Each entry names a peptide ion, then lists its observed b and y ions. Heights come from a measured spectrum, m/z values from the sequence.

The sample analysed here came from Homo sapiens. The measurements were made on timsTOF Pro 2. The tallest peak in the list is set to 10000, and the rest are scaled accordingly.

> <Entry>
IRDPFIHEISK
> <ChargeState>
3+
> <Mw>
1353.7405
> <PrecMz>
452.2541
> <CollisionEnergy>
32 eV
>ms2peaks
234.145[5591] = y2
347.229[5337] = y3
385.219[10000] = b3
440.245[8223] = b7²⁺
482.272[5508] = b4
485.771[5591] = y8²⁺
613.330[3645] = y5
629.341[7710] = b5
742.425[5591] = b6

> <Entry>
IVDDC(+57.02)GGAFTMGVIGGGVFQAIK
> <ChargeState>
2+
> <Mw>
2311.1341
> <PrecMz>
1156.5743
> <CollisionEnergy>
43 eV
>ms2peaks
328.187[10000] = b3
331.234[7031] = y3
788.324[8130] = b8
876.494[7363] = y9
1377.756[7251] = y14
1524.824[1099] = y15

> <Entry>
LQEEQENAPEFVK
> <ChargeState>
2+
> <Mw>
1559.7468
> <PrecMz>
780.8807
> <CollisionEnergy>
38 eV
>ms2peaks
242.150[10000] = b2
246.181[4656] = y2
371.193[5171] = b3
500.235[5000] = b4
522.292[4397] = y4
619.345[9570] = y5
628.294[6206] = b5
690.382[6553] = y6
757.336[7671] = b6
804.425[6465] = y7
871.379[8018] = b7
933.468[2156] = y8
942.416[2069] = b8
1061.526[1035] = y9
1168.512[4224] = b10
1190.569[1897] = y10
1315.580[2069] = b11
1319.611[3103] = y11
1414.649[2328] = b12

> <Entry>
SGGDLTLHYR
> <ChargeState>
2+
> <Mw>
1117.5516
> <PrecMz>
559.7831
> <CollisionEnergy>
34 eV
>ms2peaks
317.109[4333] = b4
338.182[4734] = y2
430.193[2534] = b5
475.241[10000] = y3
531.241[5000] = b6
588.325[4399] = y4
644.325[4534] = b7
689.373[9868] = y5
802.457[2734] = y6
917.484[1866] = y7
974.505[2932] = y8
1031.527[1600] = y9

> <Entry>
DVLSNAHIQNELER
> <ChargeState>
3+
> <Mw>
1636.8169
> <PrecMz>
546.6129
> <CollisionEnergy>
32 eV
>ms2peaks
417.246[4143] = y3
519.770[4866] = y8²⁺
546.288[3694] = y4
655.826[10000] = y11²⁺
660.331[6035] = y5
712.368[7295] = y12²⁺
788.390[6665] = y6
901.474[4685] = y7
1038.533[1802] = y8
1109.570[811] = y9
1223.613[1892] = y10